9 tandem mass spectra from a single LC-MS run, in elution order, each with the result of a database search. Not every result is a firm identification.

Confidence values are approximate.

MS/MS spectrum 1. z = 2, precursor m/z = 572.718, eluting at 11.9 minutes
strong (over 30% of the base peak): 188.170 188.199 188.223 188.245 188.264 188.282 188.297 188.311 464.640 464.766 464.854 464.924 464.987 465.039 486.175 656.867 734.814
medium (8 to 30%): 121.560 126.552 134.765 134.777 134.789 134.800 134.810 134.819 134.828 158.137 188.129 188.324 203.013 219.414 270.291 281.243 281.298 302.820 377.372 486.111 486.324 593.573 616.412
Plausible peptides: no peptide assigned

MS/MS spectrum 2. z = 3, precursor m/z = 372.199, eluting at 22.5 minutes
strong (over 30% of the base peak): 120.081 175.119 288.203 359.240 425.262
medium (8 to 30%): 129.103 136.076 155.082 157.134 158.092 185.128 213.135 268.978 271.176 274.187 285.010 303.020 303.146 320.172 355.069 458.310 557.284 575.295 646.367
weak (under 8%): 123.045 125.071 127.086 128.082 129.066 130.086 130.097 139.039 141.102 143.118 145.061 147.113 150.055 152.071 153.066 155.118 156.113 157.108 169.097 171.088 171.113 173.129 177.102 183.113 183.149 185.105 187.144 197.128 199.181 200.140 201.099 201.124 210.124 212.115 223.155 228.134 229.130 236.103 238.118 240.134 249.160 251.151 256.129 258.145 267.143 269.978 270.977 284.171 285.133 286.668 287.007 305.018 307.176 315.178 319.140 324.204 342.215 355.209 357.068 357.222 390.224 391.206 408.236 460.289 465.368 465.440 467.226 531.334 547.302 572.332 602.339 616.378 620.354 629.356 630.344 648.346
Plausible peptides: no reliable match

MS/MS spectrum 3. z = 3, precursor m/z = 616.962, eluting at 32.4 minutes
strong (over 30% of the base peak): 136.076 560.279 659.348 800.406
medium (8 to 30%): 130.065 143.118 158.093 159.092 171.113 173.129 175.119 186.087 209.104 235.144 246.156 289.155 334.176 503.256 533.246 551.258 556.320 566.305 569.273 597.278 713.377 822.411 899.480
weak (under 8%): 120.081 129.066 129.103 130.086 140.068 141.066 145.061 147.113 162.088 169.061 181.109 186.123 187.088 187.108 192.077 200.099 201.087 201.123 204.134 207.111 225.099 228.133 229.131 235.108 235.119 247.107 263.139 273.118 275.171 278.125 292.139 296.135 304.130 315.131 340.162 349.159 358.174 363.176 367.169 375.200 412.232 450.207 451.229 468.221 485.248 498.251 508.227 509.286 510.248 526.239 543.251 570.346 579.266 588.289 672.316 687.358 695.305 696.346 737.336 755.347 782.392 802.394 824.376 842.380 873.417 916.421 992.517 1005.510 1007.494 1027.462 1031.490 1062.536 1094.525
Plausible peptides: none found

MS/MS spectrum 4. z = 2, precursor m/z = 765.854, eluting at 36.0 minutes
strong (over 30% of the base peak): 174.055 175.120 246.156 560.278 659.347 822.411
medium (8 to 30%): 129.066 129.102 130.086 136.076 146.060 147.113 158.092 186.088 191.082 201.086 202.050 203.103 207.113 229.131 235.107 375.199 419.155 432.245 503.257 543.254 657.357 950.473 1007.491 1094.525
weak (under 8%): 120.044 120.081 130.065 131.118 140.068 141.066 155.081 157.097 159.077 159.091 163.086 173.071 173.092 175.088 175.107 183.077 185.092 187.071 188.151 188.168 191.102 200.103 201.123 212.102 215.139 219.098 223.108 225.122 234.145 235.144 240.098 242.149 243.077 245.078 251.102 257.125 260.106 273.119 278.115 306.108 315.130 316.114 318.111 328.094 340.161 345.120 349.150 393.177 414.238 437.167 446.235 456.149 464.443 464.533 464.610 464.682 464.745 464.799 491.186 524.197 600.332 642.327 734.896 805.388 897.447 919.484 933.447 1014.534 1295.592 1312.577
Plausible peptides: no reliable match

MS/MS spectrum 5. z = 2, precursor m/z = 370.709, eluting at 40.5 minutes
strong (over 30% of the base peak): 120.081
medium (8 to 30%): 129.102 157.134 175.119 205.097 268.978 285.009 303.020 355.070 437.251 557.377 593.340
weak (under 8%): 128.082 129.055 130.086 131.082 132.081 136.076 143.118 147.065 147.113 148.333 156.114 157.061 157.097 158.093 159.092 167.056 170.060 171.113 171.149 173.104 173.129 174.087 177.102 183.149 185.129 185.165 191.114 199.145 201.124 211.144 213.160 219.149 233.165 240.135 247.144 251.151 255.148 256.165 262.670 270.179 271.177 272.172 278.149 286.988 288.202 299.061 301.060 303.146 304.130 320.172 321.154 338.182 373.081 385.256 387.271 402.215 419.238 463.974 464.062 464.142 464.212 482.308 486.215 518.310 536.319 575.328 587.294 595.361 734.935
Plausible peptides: no peptide assigned

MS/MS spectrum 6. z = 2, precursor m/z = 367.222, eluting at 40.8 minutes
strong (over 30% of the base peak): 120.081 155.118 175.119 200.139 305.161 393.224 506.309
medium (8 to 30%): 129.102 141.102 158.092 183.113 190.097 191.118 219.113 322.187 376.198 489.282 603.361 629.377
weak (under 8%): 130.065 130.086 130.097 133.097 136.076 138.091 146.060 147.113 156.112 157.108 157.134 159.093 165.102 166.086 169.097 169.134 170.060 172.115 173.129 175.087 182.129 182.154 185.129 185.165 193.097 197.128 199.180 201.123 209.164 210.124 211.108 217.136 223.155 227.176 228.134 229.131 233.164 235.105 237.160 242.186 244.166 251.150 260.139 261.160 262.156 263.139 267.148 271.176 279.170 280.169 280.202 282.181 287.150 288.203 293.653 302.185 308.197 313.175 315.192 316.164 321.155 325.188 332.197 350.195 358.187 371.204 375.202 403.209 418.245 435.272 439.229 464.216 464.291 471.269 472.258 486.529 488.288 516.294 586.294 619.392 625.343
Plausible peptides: unassigned

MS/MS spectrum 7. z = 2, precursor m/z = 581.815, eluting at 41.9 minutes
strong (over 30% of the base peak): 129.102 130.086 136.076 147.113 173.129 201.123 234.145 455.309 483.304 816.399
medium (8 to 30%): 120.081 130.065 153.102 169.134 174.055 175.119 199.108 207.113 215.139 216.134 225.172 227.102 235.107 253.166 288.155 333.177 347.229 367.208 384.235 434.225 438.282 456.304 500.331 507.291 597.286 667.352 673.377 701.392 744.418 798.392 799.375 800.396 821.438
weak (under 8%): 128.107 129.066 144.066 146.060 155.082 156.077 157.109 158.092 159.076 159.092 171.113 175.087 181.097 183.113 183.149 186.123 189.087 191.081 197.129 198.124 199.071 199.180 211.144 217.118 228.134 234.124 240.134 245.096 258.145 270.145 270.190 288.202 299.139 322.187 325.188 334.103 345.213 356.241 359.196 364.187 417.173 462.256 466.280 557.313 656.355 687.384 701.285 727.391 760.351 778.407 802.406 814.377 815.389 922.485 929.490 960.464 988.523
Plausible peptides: none found

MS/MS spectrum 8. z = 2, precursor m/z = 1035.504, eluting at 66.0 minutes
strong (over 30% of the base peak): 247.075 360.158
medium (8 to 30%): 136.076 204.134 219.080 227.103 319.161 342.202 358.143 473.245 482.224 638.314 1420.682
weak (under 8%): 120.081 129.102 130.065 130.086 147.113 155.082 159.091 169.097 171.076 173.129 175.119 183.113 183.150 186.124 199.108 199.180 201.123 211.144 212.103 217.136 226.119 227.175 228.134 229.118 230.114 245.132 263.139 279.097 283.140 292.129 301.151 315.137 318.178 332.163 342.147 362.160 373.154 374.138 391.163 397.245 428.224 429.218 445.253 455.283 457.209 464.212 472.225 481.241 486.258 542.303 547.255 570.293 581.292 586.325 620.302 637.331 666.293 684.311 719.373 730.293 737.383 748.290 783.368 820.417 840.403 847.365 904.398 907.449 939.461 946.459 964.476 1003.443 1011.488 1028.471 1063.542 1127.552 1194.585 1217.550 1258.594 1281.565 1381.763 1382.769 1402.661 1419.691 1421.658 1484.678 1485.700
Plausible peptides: not identified

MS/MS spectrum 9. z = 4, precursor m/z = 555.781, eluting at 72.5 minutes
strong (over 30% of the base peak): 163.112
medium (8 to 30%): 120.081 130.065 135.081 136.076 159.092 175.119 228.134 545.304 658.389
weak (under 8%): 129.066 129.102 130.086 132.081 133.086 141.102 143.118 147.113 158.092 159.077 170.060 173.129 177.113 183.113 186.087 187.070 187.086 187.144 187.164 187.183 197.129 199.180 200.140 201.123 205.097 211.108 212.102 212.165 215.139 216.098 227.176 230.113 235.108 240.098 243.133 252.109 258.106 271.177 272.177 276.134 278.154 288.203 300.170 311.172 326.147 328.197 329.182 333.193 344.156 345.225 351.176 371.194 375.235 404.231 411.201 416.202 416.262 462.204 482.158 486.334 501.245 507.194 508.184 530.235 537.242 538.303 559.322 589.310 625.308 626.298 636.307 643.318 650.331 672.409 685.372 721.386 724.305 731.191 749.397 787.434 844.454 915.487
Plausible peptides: unknown

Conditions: Source organism: Homo sapiens. Sample details: strain: HEK293T; material: cells; genotype: overexpression of SFB-tagged ASF1B; treatment: bait: SFB-ASF1B; extract: tandem affinity purification. Proteolysis: trypsin. Data were collected with HCD fragmentation on Q Exactive HF.